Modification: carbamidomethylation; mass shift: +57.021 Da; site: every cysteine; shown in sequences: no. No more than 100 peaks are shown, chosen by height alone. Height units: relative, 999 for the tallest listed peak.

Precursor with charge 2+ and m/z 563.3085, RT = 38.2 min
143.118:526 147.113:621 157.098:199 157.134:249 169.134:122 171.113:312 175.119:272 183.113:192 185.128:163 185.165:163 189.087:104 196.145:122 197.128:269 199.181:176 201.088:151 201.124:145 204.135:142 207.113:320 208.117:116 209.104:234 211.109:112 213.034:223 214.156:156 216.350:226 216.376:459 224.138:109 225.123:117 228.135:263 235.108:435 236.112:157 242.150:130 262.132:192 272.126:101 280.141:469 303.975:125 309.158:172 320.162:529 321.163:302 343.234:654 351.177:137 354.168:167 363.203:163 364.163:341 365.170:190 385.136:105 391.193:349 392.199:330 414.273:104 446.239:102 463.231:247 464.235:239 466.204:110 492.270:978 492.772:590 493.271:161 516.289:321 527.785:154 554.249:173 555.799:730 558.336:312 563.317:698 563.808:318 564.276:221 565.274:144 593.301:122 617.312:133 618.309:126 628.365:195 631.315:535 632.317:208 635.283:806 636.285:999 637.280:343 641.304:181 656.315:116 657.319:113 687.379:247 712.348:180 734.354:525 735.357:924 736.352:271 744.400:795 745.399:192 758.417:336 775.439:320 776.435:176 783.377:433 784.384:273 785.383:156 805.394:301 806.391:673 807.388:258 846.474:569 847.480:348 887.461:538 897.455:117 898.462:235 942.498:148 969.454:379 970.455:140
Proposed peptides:
1. AAHADVFAPVK (confidence 0.99)
Modified residues: none | Molecular formula: C52H80N14O14 | Calculated monoisotopic mass: 1124.5978 Da | Precursor mass error: +4.1 ppm | Share of listed intensity explained: 23% | Cleavages seen: 8 of 10 | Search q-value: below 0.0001 | Protein match: Hexosyltransferase (CHPF, E1BMM8) | Taxon: Bos taurus | Observed mass: 1124.602 Da | Order not fixed by the main ion series: V6-F7, P9-V10
Explained peaks:
y1 147.11
b3-H2O 262.13
b3 280.14
y3 343.23
b4 351.18
y4 414.27
b5 466.20
y9^2+ 492.27
y9^2+ 13C 492.77
y9^2+ 13C2 493.27
y10^2+ 527.79
b7 712.35
y7 775.44
y7 13C 776.44
b8 783.38
b8 13C 784.38
b8 13C2 785.38
y8 846.47
y8 13C 847.48
Likely co-fragmented peptide: GVYAVGDVCGK (2+, m/z 562.77): b2 157.10, y2 204.14, b3 320.16, y3 364.16, y4 463.23, y6 635.28, y7 734.35, y8 805.39

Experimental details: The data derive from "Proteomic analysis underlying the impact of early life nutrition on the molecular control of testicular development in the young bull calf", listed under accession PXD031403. Sampled organism(s): Bos taurus. Recorded for this sample: material: testes parenchyma. Proteins were proteolysed with trypsin. Instrument: Q Exactive, HCD.